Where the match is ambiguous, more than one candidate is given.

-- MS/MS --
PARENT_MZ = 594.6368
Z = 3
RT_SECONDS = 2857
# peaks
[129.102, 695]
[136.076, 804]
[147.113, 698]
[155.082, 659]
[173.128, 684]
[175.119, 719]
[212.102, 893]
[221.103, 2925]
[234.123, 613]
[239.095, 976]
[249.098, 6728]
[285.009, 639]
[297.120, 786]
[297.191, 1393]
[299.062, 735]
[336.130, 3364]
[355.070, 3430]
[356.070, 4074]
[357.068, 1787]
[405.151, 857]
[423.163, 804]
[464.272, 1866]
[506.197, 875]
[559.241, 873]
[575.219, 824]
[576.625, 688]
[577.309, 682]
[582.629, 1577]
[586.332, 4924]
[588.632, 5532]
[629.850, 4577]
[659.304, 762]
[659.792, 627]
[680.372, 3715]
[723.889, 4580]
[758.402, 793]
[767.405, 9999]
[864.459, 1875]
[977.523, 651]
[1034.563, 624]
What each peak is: 175.119: y1 +R, 464.272: y8 2+, 586.332: y10 2+ +PF, 629.850: y11 2+ +S, 680.372: y12 2+ +T, 723.889: y13 2+ +S, 767.405: y14 2+ +S, 249.098: b2 +[Gln->pyro-Glu]-QH, 336.130: b3 +S, 423.163: b4 +S, 758.402: y14-H2O 2+, 405.151: b4-H2O, 506.197: b5-H2O, 297.120: b6-H2O 2+, 221.103: a2, 588.632: precursor-H2O 3+
Proposed peptide: [Gln->pyro-Glu]-QHSSTSPFPTSTPLRR [highly likely]
Mass error: +1.6 ppm; Source protein: Chromatin assembly factor 1 subunit A (CHAF1A, Q13111); Residues: 305-320; Protein's organism: Homo sapiens; Order not shown by the fragments: Q1-H2, P7-F8, P9-R15

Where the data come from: Source species: Homo sapiens. Experimental condition: strain: U2OS; treatment: hydroxyurea; time: 2 h; extract: His10-SUMO-2 conjugate purification (denaturing). Proteins were cut into peptides with trypsin. The peptide ions were fragmented by HCD.